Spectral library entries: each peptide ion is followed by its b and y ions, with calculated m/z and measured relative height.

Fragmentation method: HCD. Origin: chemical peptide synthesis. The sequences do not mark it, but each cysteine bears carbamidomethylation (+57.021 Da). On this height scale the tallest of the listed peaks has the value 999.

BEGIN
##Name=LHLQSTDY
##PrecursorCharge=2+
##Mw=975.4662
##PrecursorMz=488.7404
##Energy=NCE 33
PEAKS
1) 182.081 ... 999 "y1"
2) 246.650 ... 10 "b4^2"
3) 251.150 ... 829 "b2"
4) 297.108 ... 310 "y2"
5) 364.234 ... 609 "b3"
6) 492.293 ... 290 "b4"
7) 579.325 ... 90 "b5"
8) 680.373 ... 50 "b6"
9) 795.400 ... 210 "b7"
END

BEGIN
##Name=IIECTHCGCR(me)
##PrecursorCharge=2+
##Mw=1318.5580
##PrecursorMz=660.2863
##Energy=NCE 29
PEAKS
1) 189.135 ... 190 "y1"
2) 227.175 ... 360 "b2"
3) 352.142 ... 60 "y5^2"
4) 356.218 ... 140 "b3"
5) 402.666 ... 40 "y6^2"
6) 406.187 ... 200 "y3"
7) 482.681 ... 450 "y7^2"
8) 547.202 ... 999 "y8^2"
9) 566.217 ... 340 "y4"
10) 603.744 ... 470 "y9^2"
11) 703.276 ... 450 "y5"
12) 754.355 ... 60 "b6"
13) 804.324 ... 370 "y6"
14) 964.355 ... 420 "y7"
15) 1093.397 ... 889 "y8"
16) 1206.481 ... 50 "y9"
END

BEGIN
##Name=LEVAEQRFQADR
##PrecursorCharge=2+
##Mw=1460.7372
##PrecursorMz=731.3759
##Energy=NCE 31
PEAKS
1) 175.119 ... 999 "y1"
2) 243.134 ... 549 "b2"
3) 290.146 ... 60 "y2"
4) 342.202 ... 140 "b3"
5) 361.183 ... 70 "y3"
6) 396.709 ... 20 "y6^2"
7) 413.239 ... 60 "b4"
8) 460.738 ... 679 "y7^2"
9) 489.242 ... 60 "y4"
10) 525.260 ... 30 "y8^2"
11) 542.282 ... 30 "b5"
12) 560.778 ... 50 "y9^2"
13) 610.313 ... 919 "y10^2"
14) 636.310 ... 180 "y5"
15) 644.320 ... 20 "b11^2"
16) 670.341 ... 10 "b6"
17) 674.834 ... 40 "y11^2"
18) 826.442 ... 80 "b7"
19) 920.470 ... 20 "y7"
20) 973.510 ... 30 "b8"
21) 1101.569 ... 60 "b9"
22) 1120.549 ... 10 "y9"
23) 1172.606 ... 40 "b10"
24) 1287.633 ... 709 "b11"
END

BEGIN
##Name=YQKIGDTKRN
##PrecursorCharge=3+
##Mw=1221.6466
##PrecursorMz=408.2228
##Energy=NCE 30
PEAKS
1) 259.656 ... 999 "y4^2"
2) 289.162 ... 125 "y2"
3) 292.129 ... 250 "b2"
4) 345.680 ... 107 "y6^2"
5) 402.222 ... 250 "y7^2"
6) 417.257 ... 196 "y3"
7) 466.270 ... 642 "y8^2"
8) 518.305 ... 178 "y4"
9) 530.299 ... 161 "y9^2"
10) 533.308 ... 71 "b4"
11) 633.331 ... 71 "y5"
12) 690.353 ... 606 "y6"
13) 705.357 ... 107 "b6"
14) 803.437 ... 321 "y7"
END